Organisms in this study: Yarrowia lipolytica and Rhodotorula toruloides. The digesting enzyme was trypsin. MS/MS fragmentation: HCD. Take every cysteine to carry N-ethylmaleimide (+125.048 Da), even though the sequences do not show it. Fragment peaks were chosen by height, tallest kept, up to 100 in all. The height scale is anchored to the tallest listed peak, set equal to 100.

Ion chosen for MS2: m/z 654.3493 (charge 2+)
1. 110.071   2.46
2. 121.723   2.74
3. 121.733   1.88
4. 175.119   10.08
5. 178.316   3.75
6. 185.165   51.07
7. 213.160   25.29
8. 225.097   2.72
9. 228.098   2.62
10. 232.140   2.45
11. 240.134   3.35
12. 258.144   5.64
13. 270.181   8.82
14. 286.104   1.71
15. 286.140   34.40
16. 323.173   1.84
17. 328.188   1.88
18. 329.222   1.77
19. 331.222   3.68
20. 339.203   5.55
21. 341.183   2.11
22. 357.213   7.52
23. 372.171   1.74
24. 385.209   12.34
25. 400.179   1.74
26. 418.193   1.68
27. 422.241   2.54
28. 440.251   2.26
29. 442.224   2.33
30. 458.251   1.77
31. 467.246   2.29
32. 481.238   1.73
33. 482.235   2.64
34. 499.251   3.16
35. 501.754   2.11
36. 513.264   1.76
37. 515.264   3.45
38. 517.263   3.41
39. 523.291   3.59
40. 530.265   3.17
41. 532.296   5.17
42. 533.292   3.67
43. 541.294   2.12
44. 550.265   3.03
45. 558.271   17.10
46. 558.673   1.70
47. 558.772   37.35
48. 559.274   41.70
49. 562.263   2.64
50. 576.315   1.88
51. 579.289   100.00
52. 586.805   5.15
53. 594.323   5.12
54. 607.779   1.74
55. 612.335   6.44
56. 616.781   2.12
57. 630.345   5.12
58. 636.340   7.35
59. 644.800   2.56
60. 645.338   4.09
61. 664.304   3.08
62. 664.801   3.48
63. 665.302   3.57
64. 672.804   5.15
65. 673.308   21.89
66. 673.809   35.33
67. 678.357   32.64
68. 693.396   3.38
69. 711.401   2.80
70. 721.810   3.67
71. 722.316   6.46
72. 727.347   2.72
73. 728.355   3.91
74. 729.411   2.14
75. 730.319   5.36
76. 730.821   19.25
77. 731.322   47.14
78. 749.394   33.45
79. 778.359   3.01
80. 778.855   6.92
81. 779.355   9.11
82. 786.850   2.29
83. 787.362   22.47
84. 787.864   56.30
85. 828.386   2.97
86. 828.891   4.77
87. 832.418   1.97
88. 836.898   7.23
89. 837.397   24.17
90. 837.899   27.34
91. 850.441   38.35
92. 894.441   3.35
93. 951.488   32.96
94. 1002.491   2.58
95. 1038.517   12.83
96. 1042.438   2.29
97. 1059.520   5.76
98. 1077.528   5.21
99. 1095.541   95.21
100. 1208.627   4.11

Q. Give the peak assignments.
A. 175.119 -> y1, 185.165 -> a2, 213.160 -> b2, 232.140 -> y2, 240.134 -> internal-LGS-H2O, 258.144 -> internal-LGS, 270.181 -> b3, 339.203 -> b4-H2O, 357.213 -> b4, 440.251 -> b5-H2O, 467.246 -> y9-H2O++, 482.235 -> y4, 541.294 -> b6-H2O, 562.263 -> y5-NH3, 579.289 -> y5, 612.335 -> b7-H2O, 630.345 -> b7, 678.357 -> y6, 711.401 -> b8-H2O, 729.411 -> b8, 749.394 -> y7, 850.441 -> y8, 951.488 -> y9, 1038.517 -> y10, 1077.528 -> y11-H2O, 1095.541 -> y11, 1208.627 -> y12

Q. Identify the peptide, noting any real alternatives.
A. VLGSTTAVPSYGR, confident

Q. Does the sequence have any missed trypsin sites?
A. No.

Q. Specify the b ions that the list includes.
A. b2, b3, b4, b7 and b8.